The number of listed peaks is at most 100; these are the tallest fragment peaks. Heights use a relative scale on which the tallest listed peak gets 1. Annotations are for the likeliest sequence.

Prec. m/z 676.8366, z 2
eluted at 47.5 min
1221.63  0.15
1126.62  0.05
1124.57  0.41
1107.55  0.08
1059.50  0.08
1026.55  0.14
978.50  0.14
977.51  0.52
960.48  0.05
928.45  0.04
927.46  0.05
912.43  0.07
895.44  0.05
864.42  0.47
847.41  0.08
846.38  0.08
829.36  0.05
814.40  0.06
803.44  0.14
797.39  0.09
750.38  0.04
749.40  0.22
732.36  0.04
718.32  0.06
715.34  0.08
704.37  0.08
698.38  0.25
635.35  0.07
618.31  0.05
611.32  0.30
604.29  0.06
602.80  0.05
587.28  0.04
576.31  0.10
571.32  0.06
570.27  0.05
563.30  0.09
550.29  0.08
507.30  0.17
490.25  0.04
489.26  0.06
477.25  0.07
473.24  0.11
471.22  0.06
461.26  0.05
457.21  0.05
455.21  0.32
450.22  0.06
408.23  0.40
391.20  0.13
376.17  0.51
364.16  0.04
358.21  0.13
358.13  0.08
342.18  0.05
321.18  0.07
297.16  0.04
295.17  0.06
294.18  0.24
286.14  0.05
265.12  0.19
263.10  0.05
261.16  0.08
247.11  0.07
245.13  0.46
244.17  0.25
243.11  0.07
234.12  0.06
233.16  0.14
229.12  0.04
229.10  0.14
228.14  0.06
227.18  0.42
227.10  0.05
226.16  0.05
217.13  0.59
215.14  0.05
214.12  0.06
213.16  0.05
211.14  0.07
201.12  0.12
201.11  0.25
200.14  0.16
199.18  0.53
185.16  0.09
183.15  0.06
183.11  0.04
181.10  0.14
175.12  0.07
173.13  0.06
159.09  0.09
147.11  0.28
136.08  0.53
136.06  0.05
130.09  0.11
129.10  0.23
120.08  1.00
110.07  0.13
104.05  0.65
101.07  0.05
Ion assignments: imm(Q) (101.07) | imm(M) (104.05) | imm(F) (120.08) | y1-18 (129.10) | y1-17 (130.09) | y1 (147.11) | internal QV-28 (200.14) | a2 (201.11) | internal LD-28 (201.12) | internal VN (214.12) | internal PF-28 (217.13) | internal QV (228.14) | b2 (229.10) | internal LD (229.12) | internal FL-28 (233.16) | internal NQ (243.11) | internal PF (245.13) | internal FL (261.16) | y2 (294.18) | internal NQV (342.18) | b3 (376.17) | y3-17 (391.20) | y3 (408.23) | internal DNQV (457.21) | a4 (461.26) | internal LDNQ (471.22) | internal PFLD (473.24) | b4 (489.26) | y4 (507.30) | y10-17(2+) (602.80) | b5 (604.29) | y10(2+) (611.32) | y5 (635.35) | internal PFLDNQ (715.34) | b6 (718.32) | y6-17 (732.36) | y6 (749.40) | b7-17 (829.36) | b7 (846.38) | y7 (864.42) | y8-17 (960.48) | y8 (977.51) | b9 (1059.50) | y9-17 (1107.55) | y9 (1124.57) | y10 (1221.63)
Best match: MPFLDNQVNFK (near certain)
Chemical formula: C62H93N15O17S
Monoisotopic mass: 1351.6595 Da
Error: -0.6 ppm
Peptide ends: one end was not made by the enzyme

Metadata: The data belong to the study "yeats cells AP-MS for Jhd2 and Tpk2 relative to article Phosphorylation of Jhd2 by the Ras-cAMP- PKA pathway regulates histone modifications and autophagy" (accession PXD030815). The biological material was derived from Saccharomyces cerevisiae. Digestion of the proteins employed trypsin. How were the spectra acquired? On Q Exactive HF, using HCD.